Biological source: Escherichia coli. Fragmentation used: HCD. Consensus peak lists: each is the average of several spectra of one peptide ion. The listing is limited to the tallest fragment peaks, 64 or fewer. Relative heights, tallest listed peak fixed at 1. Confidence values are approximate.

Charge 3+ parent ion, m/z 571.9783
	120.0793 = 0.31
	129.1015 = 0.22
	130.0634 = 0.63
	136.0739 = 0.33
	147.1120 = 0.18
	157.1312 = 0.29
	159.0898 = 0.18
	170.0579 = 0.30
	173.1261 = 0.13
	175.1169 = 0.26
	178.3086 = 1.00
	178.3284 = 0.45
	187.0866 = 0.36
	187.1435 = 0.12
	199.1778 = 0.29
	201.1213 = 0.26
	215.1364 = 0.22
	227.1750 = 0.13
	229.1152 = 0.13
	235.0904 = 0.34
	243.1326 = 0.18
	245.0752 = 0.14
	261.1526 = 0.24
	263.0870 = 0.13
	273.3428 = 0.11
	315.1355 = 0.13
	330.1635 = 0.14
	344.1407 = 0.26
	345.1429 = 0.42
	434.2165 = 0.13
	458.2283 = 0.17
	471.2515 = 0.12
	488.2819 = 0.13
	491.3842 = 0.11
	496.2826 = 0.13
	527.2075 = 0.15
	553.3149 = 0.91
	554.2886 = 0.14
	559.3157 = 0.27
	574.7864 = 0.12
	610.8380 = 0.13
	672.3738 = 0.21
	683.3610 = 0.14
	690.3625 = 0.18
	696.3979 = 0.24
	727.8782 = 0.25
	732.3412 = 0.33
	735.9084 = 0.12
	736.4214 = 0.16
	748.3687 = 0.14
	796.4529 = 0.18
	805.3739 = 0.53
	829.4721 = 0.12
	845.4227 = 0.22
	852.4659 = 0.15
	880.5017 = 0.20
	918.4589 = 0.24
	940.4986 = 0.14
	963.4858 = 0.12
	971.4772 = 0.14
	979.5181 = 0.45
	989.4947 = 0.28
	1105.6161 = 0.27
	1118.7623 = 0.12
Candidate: LAIAGDAIAIDMAQVNK
Assignment confidence: 99%
Modifications: none | Backbone bonds with an ion: 8 of 16 | Protein's organism: Escherichia coli | Order not fixed by the main ion series: L1-I8, Q14-V15
Peaks accounted for:
m/z 805.3739: y7
m/z 157.1312: a2
m/z 989.4947: y9
m/z 559.3157: y5
m/z 918.4589: y8
m/z 261.1526: y2
m/z 129.1015: y1-H2O
m/z 796.4529: b9
m/z 147.1120: y1
m/z 690.3625: y6
m/z 971.4772: y9-H2O
m/z 488.2819: y4
m/z 471.2515: y4-NH3